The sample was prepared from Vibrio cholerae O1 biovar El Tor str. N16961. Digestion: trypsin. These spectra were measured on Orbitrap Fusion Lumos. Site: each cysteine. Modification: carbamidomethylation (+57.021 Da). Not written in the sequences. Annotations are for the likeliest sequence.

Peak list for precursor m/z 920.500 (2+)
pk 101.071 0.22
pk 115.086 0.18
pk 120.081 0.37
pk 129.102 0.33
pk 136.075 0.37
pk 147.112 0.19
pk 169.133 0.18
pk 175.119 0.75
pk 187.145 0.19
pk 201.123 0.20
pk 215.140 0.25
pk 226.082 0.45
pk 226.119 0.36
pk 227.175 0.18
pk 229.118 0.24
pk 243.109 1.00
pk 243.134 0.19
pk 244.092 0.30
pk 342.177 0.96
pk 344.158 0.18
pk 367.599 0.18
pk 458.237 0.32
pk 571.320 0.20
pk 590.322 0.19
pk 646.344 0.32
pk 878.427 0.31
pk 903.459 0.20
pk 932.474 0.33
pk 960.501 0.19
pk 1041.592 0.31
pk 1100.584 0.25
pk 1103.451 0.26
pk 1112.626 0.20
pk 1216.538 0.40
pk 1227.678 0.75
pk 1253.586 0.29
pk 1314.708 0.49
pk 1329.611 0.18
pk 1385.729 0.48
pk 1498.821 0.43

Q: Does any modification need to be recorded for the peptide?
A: No, none to report.

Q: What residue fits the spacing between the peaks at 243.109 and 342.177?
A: The gap amounts to 99.068; the matching residue is valine (V) at residue mass 99.068.

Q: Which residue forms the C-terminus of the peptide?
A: R, arginine.

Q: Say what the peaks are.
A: 175.119 [y1 +R]; 458.237 [y4 +PAD]; 571.320 [y5 +I]; 1227.678 [y11]; 1314.708 [y12 +S]; 1385.729 [y13 +A]; 1498.821 [y14 +I]; 243.109 [b2 +NQ]; 342.177 [b3 +V]; 344.158 [y3-NH3]; 226.082 [b2-NH3]; 215.140 [internal-EI-CO]; 243.134 [internal-EI]; 101.071 [immonium Q]; 120.081 [immonium F]

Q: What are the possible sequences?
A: NQVIASPVALFEIPADR, 0.99

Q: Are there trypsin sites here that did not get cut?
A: None.

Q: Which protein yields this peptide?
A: Maltose operon periplasmic protein, putative (VC_A1027, Q9KKS3), residues 64 to 80.

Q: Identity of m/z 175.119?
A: m/z 175.119 is assigned as y1, that is, the last residue (R), charge 1+.